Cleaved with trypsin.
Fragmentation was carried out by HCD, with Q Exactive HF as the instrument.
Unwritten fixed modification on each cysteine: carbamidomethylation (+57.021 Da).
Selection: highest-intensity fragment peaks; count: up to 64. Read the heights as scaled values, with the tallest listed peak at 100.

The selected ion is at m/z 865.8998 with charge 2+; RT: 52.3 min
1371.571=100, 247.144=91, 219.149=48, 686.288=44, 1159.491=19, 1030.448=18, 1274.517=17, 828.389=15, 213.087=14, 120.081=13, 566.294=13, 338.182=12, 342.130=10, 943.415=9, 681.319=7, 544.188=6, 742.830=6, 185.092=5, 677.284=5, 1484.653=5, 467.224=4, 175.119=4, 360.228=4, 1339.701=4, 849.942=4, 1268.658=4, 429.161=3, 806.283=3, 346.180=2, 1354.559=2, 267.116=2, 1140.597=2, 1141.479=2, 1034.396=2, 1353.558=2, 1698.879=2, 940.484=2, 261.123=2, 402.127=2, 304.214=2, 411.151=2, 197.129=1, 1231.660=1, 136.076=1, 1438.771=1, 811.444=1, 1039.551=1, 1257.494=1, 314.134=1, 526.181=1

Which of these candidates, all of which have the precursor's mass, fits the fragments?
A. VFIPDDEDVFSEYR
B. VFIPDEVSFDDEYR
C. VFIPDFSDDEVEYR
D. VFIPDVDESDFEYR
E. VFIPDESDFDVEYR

E, peptide VFIPDESDFDVEYR. Per candidate, the matched b and y ions number 11 for A, 12 for B, 12 for C, 11 for D and 16 for E.

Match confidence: 99%
Peaks accounted for: 120.081 imm(F), 136.076 imm(Y), 175.119 y1, 185.092 internal PD-CO, 213.087 internal PD, 219.149 a2, 247.144 b2, 338.182 y2, 342.130 internal PDE, 360.228 b3, 429.161 internal PDES, 467.224 y3, 544.188 internal PDESD, 566.294 y4, 677.284 y11-H2O++, 681.319 y5, 686.288 y11++, 742.830 y12++, 828.389 y6, 943.415 y7, 1030.448 y8, 1141.479 y9-H2O, 1159.491 y9, 1257.494 y10-NH3, 1274.517 y10, 1353.558 y11-H2O, 1354.559 y11-H2O iso1, 1371.571 y11, 1484.653 y12